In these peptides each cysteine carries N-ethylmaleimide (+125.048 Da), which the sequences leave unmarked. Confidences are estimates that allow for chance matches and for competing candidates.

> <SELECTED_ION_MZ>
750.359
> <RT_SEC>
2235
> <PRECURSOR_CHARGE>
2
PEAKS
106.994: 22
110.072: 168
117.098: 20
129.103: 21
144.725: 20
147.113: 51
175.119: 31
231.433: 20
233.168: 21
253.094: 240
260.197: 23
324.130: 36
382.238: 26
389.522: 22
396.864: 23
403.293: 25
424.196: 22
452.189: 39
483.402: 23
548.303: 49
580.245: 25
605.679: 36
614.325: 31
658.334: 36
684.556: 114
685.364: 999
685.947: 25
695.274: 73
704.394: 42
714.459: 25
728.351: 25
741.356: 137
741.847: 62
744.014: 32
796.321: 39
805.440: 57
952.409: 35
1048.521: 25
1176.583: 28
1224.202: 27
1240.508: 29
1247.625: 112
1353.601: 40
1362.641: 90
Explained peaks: {"110.072": "imm(H)", "129.103": "y1-H2O", "147.113": "y1", "253.094": "b2", "260.197": "y2", "324.130": "b3", "424.196": "a4", "452.189": "b4", "548.303": "y5", "580.245": "b5", "695.274": "b6", "704.394": "y7", "741.356": "precursor-H2O++", "741.847": "precursor-NH3++", "796.321": "b7", "805.440": "y8", "952.409": "b9", "1048.521": "y10", "1176.583": "y11", "1240.508": "b12", "1247.625": "y12", "1353.601": "b13", "1362.641": "y13"}
Putative IDs:
1. HDAQQDTGVSSNLK: near certain
Molecular formula: C60H98N20O25; Theoretical neutral mass: 1498.7012 Da; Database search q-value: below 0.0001; Protein match: dolichyl-diphosphooligosaccharide--protein glycotransferase (Stt3B, Q7KN63)

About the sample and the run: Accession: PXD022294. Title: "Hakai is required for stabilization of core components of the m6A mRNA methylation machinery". Biological source: Drosophila melanogaster. Experimental condition: strain: S2R+; material: cells; genotype: control knockdown (lacZ dsRNA). enzyme=trypsin. Data were collected with HCD fragmentation on Q Exactive Plus.